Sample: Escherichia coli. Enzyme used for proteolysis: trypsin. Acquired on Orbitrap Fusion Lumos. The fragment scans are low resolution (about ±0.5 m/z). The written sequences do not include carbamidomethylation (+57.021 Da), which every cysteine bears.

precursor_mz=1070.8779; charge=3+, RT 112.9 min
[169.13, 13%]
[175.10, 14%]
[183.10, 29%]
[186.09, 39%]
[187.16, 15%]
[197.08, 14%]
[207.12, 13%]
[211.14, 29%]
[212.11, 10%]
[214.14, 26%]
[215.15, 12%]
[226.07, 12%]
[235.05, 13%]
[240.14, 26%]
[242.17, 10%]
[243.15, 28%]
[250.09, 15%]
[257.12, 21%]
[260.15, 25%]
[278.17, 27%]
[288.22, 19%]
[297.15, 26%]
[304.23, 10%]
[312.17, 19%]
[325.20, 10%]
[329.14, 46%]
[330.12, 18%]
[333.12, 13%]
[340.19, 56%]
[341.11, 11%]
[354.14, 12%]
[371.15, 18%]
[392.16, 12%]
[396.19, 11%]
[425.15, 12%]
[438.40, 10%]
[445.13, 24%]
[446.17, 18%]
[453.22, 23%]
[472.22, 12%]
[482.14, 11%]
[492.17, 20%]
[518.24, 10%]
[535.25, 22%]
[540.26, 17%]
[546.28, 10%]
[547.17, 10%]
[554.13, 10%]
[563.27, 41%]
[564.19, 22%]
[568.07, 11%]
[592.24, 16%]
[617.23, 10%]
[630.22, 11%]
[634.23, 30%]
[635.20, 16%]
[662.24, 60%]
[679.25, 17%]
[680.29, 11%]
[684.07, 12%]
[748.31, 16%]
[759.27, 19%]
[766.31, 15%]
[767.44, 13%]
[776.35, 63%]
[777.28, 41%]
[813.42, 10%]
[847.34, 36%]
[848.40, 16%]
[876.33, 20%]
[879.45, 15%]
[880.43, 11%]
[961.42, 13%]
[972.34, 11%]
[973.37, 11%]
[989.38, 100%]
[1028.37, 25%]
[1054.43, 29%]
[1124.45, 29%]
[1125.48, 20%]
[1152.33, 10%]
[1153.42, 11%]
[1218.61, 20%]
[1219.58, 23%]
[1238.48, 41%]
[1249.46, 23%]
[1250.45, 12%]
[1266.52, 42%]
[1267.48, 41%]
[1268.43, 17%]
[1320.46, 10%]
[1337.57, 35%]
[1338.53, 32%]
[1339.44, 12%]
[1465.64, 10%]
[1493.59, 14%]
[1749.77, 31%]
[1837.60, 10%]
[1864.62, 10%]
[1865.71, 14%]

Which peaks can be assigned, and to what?
260.15  y2
445.13  y4
592.24  y5
679.25  y6
340.19  y6(2+)
766.31  y7
879.45  y8
1218.61  y11
214.14  b2
329.14  b3
492.17  b4
563.27  b5
662.24  b6
776.35  b7
438.40  b8(2+)
989.38  b9
1493.59  b13
242.17  y2-18
243.15  y2-17
197.08  b2-17
186.09  a2
535.25  a5 or y15(3+)
748.31  a7 or y7-18
1266.52  b11 or b23(2+)
777.28  b7 isotope

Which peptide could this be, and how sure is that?
- RGDYAVNVNYNVQNAGEKPLEISSFGQLK [high]

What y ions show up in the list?
y2, y4, y5, y6, y7, y8 and y11.

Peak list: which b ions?
b2, b3, b4, b5, b6, b7, b8, b9 and b13.